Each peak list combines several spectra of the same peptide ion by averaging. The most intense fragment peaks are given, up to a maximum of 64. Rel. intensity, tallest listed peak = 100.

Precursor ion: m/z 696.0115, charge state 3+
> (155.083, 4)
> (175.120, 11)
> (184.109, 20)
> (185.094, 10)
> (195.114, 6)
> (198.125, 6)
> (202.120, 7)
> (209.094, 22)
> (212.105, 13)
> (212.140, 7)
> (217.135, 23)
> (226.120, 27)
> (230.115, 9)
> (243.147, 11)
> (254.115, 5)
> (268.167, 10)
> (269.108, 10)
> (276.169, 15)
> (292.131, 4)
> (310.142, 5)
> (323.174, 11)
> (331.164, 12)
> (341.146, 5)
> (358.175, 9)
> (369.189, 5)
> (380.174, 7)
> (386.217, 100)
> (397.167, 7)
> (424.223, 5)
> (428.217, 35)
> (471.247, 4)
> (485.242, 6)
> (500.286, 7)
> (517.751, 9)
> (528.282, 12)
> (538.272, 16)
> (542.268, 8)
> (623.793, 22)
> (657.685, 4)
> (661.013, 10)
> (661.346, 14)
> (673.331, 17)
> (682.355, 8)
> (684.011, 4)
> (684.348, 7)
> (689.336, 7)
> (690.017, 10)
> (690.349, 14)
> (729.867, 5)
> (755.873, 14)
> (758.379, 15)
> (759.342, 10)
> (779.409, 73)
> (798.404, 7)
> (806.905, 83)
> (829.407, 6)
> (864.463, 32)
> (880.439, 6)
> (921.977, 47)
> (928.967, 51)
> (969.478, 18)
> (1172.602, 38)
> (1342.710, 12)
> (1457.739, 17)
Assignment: QTPFPGIVPDESDRAAETR
Estimated confidence: 0.99
Not ruled out: -
Calculated monoisotopic mass: 2085.0127 Da
Matched intensity: 29%
Backbone bonds with an ion: 10 of 18
Source protein: Cyclic di-GMP-binding protein (bcsB, P37652)
Protein positions: 634-652
Fragment annotation: 175.12 y1; 202.12 a2; 212.11 b2-H2O; 230.12 b2; 268.17 internal-PGI; 276.17 y2; 310.14 b3-NH3; 517.75 y9++; 623.79 y11++; 673.33 y12++; 690.02 precursor-H2O+++; 690.35 precursor-H2O+++ iso1; 729.87 y13++; 758.38 y14++; 806.91 y15++; 880.44 y16++; 928.97 y17++

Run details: The analysed material came from Escherichia coli. MS2 fragmentation method: HCD.